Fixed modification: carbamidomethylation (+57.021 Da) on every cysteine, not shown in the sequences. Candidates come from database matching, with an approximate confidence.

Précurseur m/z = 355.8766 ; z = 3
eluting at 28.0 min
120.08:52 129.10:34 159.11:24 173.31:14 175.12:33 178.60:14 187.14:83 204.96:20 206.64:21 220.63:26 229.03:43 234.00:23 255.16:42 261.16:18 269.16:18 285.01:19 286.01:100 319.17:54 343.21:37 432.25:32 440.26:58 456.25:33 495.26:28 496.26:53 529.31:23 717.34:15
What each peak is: 175.12 y1, 319.17 y3, 432.25 y4, 529.31 y5, 343.21 b3, 440.26 b4, 220.63 b4^2, 269.16 b5^2, 159.11 a2
Proposed peptide: SVRPPPLGSR
Reliability: almost certain, 99%
PTMs: none | Theoretical neutral mass: 1064.6091 Da | Explained intensity: 33% | Bond coverage: 6 of 9 | From protein: Protein unc-13 homolog A (UNC13A, Q9UPW8) | Observed mass: 1064.608 Da | Specificity: one end was not made by the enzyme | Residues whose order the peaks leave open: S1-R3, G8-S9

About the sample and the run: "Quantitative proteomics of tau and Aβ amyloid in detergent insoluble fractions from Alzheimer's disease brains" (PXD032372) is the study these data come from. Sample species: Homo sapiens. Sample conditions: material: frontal cortex; clinical group: Alzheimer's disease. Enzyme used for proteolysis: trypsin. For these measurements the instrument was Orbitrap Eclipse and fragmentation was done by HCD.